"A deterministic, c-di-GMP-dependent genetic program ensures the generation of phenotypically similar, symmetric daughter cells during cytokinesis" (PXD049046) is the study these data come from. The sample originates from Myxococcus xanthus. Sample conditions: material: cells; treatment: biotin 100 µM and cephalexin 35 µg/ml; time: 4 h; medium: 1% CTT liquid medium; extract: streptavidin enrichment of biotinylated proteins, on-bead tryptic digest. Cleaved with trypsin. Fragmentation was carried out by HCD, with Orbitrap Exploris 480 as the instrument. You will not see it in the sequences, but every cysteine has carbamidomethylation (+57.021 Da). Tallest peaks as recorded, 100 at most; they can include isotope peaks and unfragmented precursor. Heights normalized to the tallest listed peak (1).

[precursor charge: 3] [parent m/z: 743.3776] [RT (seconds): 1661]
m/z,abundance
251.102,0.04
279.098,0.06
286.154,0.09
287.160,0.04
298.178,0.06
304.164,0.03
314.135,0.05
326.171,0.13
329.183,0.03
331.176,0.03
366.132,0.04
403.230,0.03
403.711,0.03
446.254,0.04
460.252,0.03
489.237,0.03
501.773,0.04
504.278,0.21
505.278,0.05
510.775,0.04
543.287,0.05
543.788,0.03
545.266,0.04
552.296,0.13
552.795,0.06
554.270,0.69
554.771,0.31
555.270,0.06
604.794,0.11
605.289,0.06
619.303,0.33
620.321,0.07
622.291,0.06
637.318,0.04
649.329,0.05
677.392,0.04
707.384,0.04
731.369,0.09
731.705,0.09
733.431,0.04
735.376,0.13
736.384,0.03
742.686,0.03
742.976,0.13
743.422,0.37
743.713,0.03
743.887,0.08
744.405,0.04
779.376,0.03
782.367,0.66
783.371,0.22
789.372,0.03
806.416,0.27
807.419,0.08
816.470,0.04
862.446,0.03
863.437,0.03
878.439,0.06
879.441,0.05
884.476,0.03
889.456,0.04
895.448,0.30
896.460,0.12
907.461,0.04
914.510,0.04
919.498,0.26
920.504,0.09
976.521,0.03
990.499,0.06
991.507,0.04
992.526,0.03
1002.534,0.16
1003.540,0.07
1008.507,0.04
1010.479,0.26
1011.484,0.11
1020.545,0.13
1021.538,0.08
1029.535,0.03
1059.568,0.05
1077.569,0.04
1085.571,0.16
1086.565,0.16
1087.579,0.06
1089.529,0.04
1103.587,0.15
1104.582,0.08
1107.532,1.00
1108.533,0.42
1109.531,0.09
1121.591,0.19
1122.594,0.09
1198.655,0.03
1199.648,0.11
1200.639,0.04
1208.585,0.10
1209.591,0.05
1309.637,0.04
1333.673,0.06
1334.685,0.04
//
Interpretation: GEGIQHLALTTPDIYDTVER
ID confidence: 99%
Modified residues: none
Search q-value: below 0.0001
Precursor neutral mass: 2227.111 Da
Order taken from the database: G1-H6, E19-R20
Fragment matches: {"251.102": "int YD-CO", "279.098": "int YD", "286.154": "y2-H2O", "304.164": "y2", "314.135": "int TPD", "326.171": "int PDI", "403.230": "y3", "403.711": "b8++", "460.252": "b9++", "489.237": "int PDIY", "501.773": "b10-H2O++", "504.278": "y4", "505.278": "y4 iso1", "510.775": "b10++", "545.266": "y9-H2O++", "552.296": "b11-H2O++", "552.795": "b11-H2O++ iso1", "554.270": "y9++", "554.771": "y9++ iso1", "555.270": "y9++ iso2", "604.794": "y10++", "619.303": "y5", "622.291": "b6", "707.384": "a7", "735.376": "b7", "736.384": "b7 iso1", "782.367": "y6", "783.371": "y6 iso1", "806.416": "b8", "807.419": "b8 iso1", "863.437": "y15-H2O++", "895.448": "y7", "919.498": "b9", "920.504": "b9 iso1", "1002.534": "b10-H2O", "1003.540": "b10-H2O iso1", "1010.479": "y8", "1011.484": "y8 iso1", "1020.545": "b10", "1089.529": "y9-H2O", "1103.587": "b11-H2O", "1104.582": "b11-H2O iso1", "1107.532": "y9", "1108.533": "y9 iso1", "1109.531": "y9 iso2", "1121.591": "b11", "1122.594": "b11 iso1", "1208.585": "y10", "1209.591": "y10 iso1", "1309.637": "y11", "1333.673": "b13", "1334.685": "b13 iso1"}